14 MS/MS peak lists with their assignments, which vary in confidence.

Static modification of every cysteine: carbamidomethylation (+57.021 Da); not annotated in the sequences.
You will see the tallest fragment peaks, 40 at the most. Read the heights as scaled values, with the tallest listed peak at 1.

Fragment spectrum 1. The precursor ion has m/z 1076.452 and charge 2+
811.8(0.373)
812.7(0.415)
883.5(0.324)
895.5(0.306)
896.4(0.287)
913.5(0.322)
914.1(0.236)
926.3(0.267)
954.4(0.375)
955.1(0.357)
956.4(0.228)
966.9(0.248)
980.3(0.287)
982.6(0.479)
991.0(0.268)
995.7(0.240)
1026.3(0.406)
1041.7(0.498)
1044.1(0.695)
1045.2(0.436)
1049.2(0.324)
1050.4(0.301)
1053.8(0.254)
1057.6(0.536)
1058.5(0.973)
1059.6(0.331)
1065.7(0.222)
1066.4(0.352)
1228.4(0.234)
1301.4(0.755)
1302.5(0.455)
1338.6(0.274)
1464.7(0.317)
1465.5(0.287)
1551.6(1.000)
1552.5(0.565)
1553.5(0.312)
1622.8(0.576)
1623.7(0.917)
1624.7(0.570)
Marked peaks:
mz,ion
883.5,y7
1301.4,y11
1464.7,y12 +Y
1551.6,y13 +S
991.0,y18++
980.3,y8-H2O
1302.5,y11 iso1
1465.5,y12 iso1
1552.5,y13 iso1
Rank 1: GIGDGTVSYGMDDSDDIFMR at M+1
Assignment confidence: 85%
Calculated monoisotopic mass: 2149.8932 Da
Share of listed intensity explained: 26%
Backbone bonds with an ion: 5 of 19

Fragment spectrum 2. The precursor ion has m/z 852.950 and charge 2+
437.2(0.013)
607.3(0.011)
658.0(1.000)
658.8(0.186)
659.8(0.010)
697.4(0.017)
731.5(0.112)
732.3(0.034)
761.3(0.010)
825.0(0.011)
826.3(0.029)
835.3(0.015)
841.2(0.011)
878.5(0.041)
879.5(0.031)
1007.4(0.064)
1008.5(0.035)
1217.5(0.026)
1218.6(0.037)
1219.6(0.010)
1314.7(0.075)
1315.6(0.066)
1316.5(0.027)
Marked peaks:
mz,ion
878.5,y8
1007.4,y9 +E
1217.5,y11 +PI
1314.7,y12 +P
658.0,y12++
731.5,y13++ +F
697.4,b6
826.3,b7 +E
1315.6,b12
1008.5,y9 iso1
1316.5,b12 iso1
Rank 1: ELFPPIEPFSTGELK at M+1
Assignment confidence: 90%
Calculated monoisotopic mass: 1702.8818 Da
Share of listed intensity explained: 80%
Backbone bonds with an ion: 6 of 14
Protein match: Proline iminopeptidase (KP509_26G033100, A0A8T2RM36)
Position in protein: 74-88
Species: Ceratopteris richardii

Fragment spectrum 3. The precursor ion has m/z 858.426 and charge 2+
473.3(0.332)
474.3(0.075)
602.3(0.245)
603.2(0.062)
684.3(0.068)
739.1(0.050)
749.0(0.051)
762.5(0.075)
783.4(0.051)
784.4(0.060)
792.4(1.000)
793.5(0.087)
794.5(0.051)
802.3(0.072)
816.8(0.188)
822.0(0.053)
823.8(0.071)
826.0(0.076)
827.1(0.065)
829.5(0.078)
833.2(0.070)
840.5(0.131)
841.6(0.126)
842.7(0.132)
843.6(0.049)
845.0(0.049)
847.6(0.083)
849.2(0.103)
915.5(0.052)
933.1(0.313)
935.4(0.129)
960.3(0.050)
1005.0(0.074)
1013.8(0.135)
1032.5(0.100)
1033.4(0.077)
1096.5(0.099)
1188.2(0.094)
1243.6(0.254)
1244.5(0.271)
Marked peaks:
mz,ion
473.3,y4
602.3,y5 +E
802.3,y7 +SL
1032.5,y9 +TE
684.3,b7
1243.6,b12
784.4,y7-H2O
849.2,precursor-H2O++
474.3,y4 iso1
603.2,y5 iso1
1033.4,y9 iso1
Rank 1: VADAVEVTESLEPNSR
Assignment confidence: 80%

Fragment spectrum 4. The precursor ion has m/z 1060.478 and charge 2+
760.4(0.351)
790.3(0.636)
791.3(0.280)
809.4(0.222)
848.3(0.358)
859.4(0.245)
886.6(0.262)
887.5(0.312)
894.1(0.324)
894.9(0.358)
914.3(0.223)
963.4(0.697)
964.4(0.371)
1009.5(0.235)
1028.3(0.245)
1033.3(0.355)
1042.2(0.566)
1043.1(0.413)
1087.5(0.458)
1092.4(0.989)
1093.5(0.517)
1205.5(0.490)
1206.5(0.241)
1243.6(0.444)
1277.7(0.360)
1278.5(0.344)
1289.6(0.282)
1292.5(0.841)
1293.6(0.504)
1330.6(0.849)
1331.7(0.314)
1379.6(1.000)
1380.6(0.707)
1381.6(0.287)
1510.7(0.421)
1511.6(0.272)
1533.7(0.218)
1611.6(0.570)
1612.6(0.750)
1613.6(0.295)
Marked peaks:
mz,ion
848.3,y7
963.4,y8 +D
1092.4,y9 +E
1205.5,y10 +L
1292.5,y11 +S
1379.6,y12 +S
1510.7,y13 +M
1611.6,y14 +T
914.3,b9
809.4,b8-H2O
1009.5,b10-H2O
964.4,y8 iso1
1093.5,y9 iso1
1206.5,y10 iso1
1293.6,y11 iso1
1380.6,y12 iso1
1511.6,y13 iso1
Rank 1: GFGFVTMSSLEDCNNAIEK at M+1
Assignment confidence: 90%
Calculated monoisotopic mass: 2117.9398 Da
Share of listed intensity explained: 49%
Backbone bonds with an ion: 8 of 18
Protein match: RRM domain-containing protein (KP509_38G067800, A0A8T2Q5J2)
Position in protein: 155-173
Species: Ceratopteris richardii

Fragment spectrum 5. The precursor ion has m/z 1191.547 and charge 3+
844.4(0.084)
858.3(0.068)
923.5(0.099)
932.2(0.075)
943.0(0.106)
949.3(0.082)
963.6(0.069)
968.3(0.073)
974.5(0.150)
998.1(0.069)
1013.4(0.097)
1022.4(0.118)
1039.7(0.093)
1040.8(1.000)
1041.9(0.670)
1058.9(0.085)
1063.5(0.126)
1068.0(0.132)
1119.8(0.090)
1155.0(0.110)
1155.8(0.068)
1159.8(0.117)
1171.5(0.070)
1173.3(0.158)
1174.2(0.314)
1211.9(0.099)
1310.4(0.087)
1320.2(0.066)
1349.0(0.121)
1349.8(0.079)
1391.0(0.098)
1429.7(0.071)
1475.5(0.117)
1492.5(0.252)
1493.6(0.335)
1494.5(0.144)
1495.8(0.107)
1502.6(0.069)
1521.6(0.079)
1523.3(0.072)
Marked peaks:
mz,ion
1521.6,y14
1040.8,y19++
1155.0,y21++ +DI
1492.5,b12
1349.0,b23++
858.3,y8-NH3
1475.5,b12-NH3
Rank 1: LDFQEFSSYM(ox)DIPVFNTGDPFTENNSVINSK at M+1
Assignment confidence: 60%

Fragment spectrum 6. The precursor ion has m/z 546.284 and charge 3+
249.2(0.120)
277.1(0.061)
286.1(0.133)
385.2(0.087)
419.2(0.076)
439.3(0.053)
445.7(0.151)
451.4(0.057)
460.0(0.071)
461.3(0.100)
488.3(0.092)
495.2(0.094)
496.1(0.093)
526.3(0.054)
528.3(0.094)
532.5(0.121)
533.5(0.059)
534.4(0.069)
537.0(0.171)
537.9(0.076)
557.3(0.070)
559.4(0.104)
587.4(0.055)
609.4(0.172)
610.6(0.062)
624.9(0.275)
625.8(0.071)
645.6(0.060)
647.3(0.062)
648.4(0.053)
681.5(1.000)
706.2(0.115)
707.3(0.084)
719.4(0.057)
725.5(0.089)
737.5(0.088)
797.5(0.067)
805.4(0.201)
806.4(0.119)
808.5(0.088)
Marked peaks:
mz,ion
419.2,y4
647.3,y6 +EV
725.5,y15++
805.4,b9
460.0,b10++ +L
495.2,b11++ +A
609.4,b13++ +EV
806.4,b9 iso1
Rank 1: SVANGYAAALAEVGQSK at M+1
Assignment confidence: 70%

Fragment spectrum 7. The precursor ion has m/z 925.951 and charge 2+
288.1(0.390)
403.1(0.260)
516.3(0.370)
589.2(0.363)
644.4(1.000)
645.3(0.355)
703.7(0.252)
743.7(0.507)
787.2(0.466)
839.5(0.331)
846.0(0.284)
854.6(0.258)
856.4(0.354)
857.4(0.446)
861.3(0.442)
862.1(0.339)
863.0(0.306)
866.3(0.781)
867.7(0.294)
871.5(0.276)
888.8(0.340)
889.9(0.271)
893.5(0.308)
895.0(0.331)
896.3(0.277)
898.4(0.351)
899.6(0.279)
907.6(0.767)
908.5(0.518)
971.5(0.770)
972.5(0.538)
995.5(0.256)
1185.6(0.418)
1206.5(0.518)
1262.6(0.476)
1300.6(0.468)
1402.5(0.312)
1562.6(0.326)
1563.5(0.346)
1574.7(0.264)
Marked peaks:
mz,ion
288.1,y2 +IR
403.1,y3 +D
516.3,y4 +L
644.4,y5 +Q
857.4,y7 +NV
971.5,y8 +N
1185.6,y10 +DV
1300.6,y11 +D
787.2,y14++ +GDT
1206.5,b11
1562.6,b14 +QLD
645.3,y5 iso1
972.5,y8 iso1
1563.5,b14 iso1
Rank 1: IYGDTDDVNNVQLDIR at M+1
Assignment confidence: 99%
Calculated monoisotopic mass: 1848.8854 Da
Share of listed intensity explained: 41%
Backbone bonds with an ion: 9 of 15
Protein match: Magnesium protoporphyrin IX methyltransferase (KP509_34G008000, A0A8T2QJP0)
Position in protein: 138-153
Species: Ceratopteris richardii

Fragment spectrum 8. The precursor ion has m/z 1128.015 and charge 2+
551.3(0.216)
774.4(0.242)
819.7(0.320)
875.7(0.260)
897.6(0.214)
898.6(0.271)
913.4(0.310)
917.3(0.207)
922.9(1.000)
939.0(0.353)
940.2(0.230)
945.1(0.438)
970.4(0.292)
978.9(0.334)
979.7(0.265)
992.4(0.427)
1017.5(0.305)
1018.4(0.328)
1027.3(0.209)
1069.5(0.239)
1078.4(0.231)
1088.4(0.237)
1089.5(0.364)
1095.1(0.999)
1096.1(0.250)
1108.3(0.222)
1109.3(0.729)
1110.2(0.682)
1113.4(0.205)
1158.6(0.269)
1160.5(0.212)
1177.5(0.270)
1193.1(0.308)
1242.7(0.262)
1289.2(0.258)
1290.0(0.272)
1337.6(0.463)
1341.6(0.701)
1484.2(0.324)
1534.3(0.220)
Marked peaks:
mz,ion
774.4,y6
992.4,y8 +FA
1177.5,y10 +GQ
1337.6,y11 +C
917.3,b9
1160.5,y10-NH3
Rank 1: DGTAELNSECGQFACNVLLR at M+1
Assignment confidence: 60%

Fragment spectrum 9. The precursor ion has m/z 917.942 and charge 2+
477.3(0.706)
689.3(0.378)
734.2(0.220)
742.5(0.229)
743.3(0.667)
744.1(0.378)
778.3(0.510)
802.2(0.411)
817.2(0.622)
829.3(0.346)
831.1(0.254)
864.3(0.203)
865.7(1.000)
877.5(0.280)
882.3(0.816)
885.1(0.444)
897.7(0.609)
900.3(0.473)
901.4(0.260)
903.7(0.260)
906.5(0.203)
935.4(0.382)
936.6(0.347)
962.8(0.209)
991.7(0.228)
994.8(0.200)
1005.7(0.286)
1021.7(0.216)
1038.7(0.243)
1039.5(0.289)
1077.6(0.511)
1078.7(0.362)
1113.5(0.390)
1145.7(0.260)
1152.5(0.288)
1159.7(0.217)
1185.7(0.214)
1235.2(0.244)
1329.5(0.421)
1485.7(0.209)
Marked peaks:
mz,ion
778.3,y8
1038.7,y10 +LF
1185.7,y11 +F
743.3,y14++ +PSD
1113.5,b10
1485.7,b14
1021.7,y10-NH3
Rank 1: SDFPSDFLFGAITSAMK at M+1
Assignment confidence: 60%

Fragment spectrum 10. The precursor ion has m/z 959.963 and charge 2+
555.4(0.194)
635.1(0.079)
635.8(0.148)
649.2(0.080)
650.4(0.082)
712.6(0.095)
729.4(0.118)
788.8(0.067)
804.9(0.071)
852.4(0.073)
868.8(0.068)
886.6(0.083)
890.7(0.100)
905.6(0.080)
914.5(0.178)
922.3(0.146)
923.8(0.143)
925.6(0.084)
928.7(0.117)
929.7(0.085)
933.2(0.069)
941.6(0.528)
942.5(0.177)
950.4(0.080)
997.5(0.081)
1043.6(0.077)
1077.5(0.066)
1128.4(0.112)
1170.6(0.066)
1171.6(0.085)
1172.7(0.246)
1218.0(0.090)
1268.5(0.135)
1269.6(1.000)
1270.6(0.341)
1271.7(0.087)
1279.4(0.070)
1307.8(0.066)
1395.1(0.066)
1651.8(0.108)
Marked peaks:
mz,ion
890.7,y8
1171.6,y11 +PPS
1268.5,y12 +P
635.1,y12++
649.2,b5
729.4,b6-NH3
922.3,b8-H2O
Rank 1: EYLENPPPSEAELETAK at M+2
Assignment confidence: 60%

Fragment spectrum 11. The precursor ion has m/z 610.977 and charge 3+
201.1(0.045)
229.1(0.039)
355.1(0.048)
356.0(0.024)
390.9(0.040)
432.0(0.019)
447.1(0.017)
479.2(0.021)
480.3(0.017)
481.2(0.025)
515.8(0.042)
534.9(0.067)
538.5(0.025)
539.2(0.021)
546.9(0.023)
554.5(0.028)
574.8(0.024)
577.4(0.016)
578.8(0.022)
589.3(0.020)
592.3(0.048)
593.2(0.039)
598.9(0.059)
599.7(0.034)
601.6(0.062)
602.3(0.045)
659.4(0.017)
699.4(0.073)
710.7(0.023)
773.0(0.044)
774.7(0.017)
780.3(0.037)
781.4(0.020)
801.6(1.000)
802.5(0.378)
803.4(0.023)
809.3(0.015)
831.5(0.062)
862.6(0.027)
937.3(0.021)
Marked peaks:
mz,ion
780.3,y7
390.9,y7++
699.4,y12++
773.0,y13++ +F
801.6,y14++ +G
937.3,b8
201.1,a2
781.4,y7 iso1
Rank 1: DIGFM(ox)EEVIPNHVSVK at M+1
Assignment confidence: 75%

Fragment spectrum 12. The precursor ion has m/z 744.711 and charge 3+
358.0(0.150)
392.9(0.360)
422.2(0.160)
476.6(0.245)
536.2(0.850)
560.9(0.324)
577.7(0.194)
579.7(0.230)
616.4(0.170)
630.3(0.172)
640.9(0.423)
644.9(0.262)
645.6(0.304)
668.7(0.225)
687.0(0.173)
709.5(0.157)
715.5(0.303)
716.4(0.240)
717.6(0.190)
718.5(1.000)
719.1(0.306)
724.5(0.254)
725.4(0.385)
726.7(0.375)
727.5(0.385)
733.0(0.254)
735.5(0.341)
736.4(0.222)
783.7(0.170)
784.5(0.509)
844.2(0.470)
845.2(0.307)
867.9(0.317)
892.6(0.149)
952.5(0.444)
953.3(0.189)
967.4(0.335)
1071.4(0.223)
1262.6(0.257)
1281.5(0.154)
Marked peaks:
mz,ion
616.4,y6
784.5,y8 +PA
392.9,y8++
952.5,y10 +PA
476.6,y10++
560.9,y12++ +PA
687.0,y14++ +TE(na)
735.5,y15++ +P
783.7,y16++ +P
867.9,y18++ +PA
967.4,y20++ +PT
640.9,b13++
844.2,b18++
1262.6,b13-H2O
953.3,y10 iso1
Rank 1: EVAPTPAPPTEPAPAPAAPTAEK with a sodium ion in place of a proton (+21.982 Da); the site is not settled
Assignment confidence: 40%

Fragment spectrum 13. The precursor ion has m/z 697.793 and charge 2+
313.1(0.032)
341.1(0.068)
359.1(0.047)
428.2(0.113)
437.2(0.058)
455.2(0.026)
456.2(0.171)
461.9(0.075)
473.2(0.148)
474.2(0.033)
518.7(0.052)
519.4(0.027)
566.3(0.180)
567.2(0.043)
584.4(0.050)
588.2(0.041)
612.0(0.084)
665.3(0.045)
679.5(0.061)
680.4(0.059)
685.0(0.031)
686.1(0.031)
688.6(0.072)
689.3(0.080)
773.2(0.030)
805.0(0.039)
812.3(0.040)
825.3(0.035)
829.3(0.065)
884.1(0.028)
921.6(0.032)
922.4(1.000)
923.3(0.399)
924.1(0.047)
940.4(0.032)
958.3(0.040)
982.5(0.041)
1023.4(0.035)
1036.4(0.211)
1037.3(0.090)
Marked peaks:
mz,ion
437.2,y3 +FDR
566.3,y4 +E
665.3,y5 +V
825.3,y6 +C
922.4,y7 +P
461.9,y7++
1036.4,y8 +N
612.0,y9++ +W
359.1,b3 +N(deam)GW
473.2,b4 +N
829.3,b7 +PCV
958.3,b8 +E
341.1,b3-H2O
455.2,b4-H2O
456.2,b4-NH3
812.3,b7-NH3
940.4,b8-H2O
474.2,b4 iso1
567.2,y4 iso1
923.3,y7 iso1
1037.3,y8 iso1
Rank 1: N(deam)GWNPCVEFDR
Assignment confidence: 98%
Calculated monoisotopic mass: 1393.5721 Da
Share of listed intensity explained: 76%
Backbone bonds with an ion: 7 of 10
Protein match: Ribulose bisphosphate carboxylase small subunit, chloroplastic (RBCS, A0A8T2U6E3)
Position in protein: 89-99
Species: Ceratopteris richardii

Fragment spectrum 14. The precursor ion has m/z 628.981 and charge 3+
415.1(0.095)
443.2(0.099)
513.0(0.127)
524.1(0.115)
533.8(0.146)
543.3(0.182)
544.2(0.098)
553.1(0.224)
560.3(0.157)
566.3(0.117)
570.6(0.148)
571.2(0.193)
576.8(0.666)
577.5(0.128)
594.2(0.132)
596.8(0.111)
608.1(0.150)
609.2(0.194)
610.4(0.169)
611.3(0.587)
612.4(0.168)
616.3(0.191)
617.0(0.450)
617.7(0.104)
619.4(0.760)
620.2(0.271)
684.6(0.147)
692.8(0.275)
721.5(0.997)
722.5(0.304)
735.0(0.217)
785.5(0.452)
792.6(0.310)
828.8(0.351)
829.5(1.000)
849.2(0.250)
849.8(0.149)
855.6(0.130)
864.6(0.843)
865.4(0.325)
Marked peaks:
mz,ion
616.3,y6
611.3,y12++
692.8,y13++ +Y
721.5,y14++ +G
785.5,y15++ +Q
828.8,y16++ +S
864.6,y17++ +A
576.8,y17+++
443.2,b5
855.6,b18++ or y17-H2O++
Rank 1: GVASQGYGTGYVKPDTGAR at M+1
Assignment confidence: 90%
Calculated monoisotopic mass: 1882.9173 Da
Share of listed intensity explained: 40%
Backbone bonds with an ion: 7 of 18

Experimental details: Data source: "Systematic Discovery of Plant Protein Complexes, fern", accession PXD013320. Source organism: Ceratopteris richardii. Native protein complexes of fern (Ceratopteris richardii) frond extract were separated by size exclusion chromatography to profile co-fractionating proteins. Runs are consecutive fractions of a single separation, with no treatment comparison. Frozen fronds powdered, extracted in Tris/NaCl/NP40 buffer, fractionated by SEC (BioSep SEC-s4000), SP3 bead digestion with trypsin, C18 desalting, Orbitrap Fusion data-dependent CID, 75 min gradient. Proteins were proteolysed with trypsin. Source instrument: Orbitrap Fusion. Fragment masses are of low resolution, good to about 0.5 m/z.